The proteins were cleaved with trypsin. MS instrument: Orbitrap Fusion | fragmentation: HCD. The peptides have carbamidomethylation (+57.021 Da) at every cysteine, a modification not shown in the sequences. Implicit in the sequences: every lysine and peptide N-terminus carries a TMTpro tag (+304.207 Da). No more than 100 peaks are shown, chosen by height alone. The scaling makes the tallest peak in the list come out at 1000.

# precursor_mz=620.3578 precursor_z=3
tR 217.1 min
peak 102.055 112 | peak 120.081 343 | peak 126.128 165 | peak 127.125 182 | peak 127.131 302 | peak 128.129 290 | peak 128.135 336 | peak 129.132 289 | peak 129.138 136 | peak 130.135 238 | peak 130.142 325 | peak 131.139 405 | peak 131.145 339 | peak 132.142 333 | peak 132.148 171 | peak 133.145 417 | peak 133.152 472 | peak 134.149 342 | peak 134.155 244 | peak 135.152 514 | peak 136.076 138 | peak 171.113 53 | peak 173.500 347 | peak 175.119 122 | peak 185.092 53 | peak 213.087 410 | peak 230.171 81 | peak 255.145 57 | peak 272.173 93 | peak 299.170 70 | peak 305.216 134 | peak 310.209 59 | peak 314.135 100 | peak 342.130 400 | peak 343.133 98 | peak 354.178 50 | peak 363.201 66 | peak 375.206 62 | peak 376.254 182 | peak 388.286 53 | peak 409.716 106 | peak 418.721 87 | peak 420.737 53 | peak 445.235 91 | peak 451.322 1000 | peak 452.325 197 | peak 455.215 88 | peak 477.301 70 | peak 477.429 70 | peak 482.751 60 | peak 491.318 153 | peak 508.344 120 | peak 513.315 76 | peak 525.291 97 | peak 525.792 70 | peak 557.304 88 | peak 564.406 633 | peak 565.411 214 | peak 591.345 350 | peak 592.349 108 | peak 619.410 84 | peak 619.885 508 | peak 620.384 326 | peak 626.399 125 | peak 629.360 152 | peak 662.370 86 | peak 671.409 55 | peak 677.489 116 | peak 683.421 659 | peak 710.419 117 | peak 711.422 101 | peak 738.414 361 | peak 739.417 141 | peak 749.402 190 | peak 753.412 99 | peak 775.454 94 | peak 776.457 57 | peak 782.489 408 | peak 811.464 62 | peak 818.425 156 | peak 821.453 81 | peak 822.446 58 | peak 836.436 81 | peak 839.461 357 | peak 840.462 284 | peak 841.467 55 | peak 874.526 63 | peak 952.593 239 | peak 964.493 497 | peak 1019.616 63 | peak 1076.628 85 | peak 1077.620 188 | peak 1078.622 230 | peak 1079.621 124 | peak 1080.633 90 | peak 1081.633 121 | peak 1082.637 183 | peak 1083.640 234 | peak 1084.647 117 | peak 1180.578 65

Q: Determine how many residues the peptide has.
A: The peptide is 15 residues long.

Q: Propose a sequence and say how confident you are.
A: SVEESAGLVGLQLPR
Match confidence: 99%

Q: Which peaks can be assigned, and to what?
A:
* 102.055 = imm E
* 126.128 = reporter ion
* 127.125 = reporter ion
* 127.131 = reporter ion
* 128.129 = reporter ion
* 128.135 = reporter ion
* 129.132 = reporter ion
* 129.138 = reporter ion
* 130.135 = reporter ion
* 130.142 = reporter ion
* 131.139 = reporter ion
* 131.145 = reporter ion
* 132.142 = reporter ion
* 132.148 = reporter ion
* 133.145 = reporter ion
* 133.152 = reporter ion
* 134.149 = reporter ion
* 134.155 = reporter ion
* 135.152 = reporter ion
* 175.119 = y1
* 255.145 = y2-NH3
* 272.173 = y2
* 299.170 = GLQ internal
* 305.216 = cleaved tag
* 491.318 = b2
* 513.315 = y4
* 626.399 = y5
* 683.421 = y6
* 749.402 = b4
* 782.489 = y7
* 818.425 = b5-H2O
* 836.436 = b5
* 952.593 = y9
* 964.493 = b7
Probable co-eluting peptide: ATGGFTPDELLK (3+, m/z 619.69): y1 451.322, b2 477.301, y2 564.406, b4 591.345, y3 677.489, b5 738.414, b6 839.461, b9 1180.578